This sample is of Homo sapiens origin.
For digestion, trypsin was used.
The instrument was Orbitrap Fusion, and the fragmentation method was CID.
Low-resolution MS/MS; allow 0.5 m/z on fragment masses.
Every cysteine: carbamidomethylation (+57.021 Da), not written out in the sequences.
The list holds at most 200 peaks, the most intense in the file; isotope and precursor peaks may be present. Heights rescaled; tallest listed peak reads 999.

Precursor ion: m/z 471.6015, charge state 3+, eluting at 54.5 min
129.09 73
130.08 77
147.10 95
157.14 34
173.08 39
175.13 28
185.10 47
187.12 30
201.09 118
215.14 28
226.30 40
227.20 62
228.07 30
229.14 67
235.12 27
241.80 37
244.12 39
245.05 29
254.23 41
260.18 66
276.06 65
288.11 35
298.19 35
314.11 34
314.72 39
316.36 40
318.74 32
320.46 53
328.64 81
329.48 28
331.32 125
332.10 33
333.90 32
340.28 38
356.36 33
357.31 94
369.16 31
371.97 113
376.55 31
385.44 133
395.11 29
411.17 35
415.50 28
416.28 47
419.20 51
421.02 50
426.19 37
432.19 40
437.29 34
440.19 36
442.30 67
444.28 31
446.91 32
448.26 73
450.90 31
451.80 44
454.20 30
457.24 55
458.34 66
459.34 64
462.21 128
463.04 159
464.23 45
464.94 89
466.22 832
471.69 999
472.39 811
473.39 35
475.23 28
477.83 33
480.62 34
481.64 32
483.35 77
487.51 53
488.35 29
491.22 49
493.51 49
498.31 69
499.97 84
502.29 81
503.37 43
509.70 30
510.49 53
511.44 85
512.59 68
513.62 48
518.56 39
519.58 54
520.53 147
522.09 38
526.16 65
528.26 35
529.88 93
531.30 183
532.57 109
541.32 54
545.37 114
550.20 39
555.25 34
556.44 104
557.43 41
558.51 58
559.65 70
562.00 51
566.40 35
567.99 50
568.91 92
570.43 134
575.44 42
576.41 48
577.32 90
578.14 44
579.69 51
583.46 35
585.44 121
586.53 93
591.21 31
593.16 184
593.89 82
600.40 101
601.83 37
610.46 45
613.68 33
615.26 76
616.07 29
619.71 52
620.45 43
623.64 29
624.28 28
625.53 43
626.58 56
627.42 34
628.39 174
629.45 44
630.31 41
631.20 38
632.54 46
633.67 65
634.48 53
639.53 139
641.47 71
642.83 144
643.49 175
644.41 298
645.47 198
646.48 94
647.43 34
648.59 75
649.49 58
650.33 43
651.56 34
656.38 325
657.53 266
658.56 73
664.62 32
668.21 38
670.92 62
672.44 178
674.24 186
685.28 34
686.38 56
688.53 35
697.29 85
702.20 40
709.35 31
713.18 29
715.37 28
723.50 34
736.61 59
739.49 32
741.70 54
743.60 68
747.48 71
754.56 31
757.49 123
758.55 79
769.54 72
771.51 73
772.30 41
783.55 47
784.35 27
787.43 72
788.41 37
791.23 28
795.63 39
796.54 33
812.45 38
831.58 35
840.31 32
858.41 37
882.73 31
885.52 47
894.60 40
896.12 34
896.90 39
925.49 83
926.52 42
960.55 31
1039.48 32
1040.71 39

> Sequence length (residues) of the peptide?
Residue count: 12.

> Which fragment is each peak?
656.38 is b5+; 644.41 is y6+; 531.30 is y5+; 642.83 is y11++; 385.44 is b6++ or b10+++; 757.49 is y7+; 585.44 is y10++; 147.10 is y1+; 357.31 is y3+; 577.32 is b10++; 502.29 is b4-NH3+; 328.64 is b5++; 758.55 is y7+ isotope; 130.08 is y1-NH3+; 448.26 is y8++; 129.09 is y1-H2O+; 769.54 is b6+; 894.60 is y8+; 244.12 is b2+; 444.28 is y4+

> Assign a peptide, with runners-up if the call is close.
1. KDFQHLISSPLK	99%

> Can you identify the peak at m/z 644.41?
m/z 644.41 is due to y6+, that is, the last 6 residues (ISSPLK), charge 1+.